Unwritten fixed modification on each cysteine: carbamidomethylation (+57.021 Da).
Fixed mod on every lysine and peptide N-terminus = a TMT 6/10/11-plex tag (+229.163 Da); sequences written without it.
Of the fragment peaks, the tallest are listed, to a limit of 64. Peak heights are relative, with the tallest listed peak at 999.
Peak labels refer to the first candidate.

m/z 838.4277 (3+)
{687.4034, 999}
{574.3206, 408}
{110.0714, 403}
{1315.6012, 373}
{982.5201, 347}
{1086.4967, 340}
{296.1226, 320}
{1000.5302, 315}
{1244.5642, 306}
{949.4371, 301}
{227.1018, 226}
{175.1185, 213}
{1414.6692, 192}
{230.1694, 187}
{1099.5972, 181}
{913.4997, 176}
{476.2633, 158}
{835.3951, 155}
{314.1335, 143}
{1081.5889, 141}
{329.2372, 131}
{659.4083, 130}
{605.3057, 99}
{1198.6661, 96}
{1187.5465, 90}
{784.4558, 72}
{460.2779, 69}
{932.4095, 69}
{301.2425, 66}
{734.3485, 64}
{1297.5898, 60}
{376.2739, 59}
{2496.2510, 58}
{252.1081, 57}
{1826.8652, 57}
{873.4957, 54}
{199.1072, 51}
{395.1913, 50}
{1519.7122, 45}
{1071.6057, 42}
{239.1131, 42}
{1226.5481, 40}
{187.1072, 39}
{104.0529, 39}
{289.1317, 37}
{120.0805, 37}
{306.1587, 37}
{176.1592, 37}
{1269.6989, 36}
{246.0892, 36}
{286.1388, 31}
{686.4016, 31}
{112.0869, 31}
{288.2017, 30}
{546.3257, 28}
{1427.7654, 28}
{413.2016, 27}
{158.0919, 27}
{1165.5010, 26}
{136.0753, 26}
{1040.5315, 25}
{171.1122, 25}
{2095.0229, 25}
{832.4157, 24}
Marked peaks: 175.12: y1+, 306.16: y2+, 476.26: y4+, 605.31: y5+, 734.35: y6+, 835.40: y7+, 949.44: y8+, 1086.50: y9+, 1187.55: y10+, 1244.56: y11+, 1315.60: y12+, 1414.67: y13+, 1826.87: y17+, 329.24: b1+, 460.28: b2+, 574.32: b3+, 687.40: b4+, 784.46: b5+, 913.50: b6+, 1000.53: b7+, 1099.60: b8+, 1198.67: b9+, 1269.70: b10+, 1427.77: b12+, 2095.02: b18+, 158.09: y1-NH3+, 289.13: y2-NH3+, 932.41: y8-NH3+, 1226.55: y11-H2O+, 1297.59: y12-H2O+, 982.52: b7-H2O+, 1081.59: b8-H2O+, 301.24: a1+, 546.33: a3+, 659.41: a4+, 1071.61: a8+, 832.42: prec-H2O+++, 171.11: internal-VA, 187.11: internal-SV, 199.11: internal-PE-CO, 227.10: internal-PE, 239.11: internal-TH, 246.09: internal-MN, 252.11: internal-HN, 296.12: internal-PES-H2O, 314.13: internal-PES, 413.20: internal-PESV, 104.05: imm(M), 110.07: imm(H), 112.09: imm(R-NH3), 230.17: intact tag
Candidate sequences:
  VMNLPESVVAGTHNTEEGLMR (prob. 0.99)
Mods: only the fixed ones
Monoisotopic mass: 2512.2617 Da
Precursor error: -0.2 ppm
Protein match: Adenylate kinase 7 (NEMVEDRAFT_v1g170937, A7SIC3)
Location: 518-538
Taxon: Nematostella vectensis
Measured neutral mass: 2512.261 Da
Stretches of unproven order: none

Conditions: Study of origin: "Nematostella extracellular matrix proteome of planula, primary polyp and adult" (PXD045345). The sample was obtained from Nematostella vectensis. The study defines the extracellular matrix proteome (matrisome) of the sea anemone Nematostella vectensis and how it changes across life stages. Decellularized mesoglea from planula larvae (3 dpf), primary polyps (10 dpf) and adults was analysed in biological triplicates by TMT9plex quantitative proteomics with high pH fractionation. Conditions of this sample: material: decellularized mesoglea (extracellular matrix). The digest was prepared with trypsin. Data were collected on Q Exactive.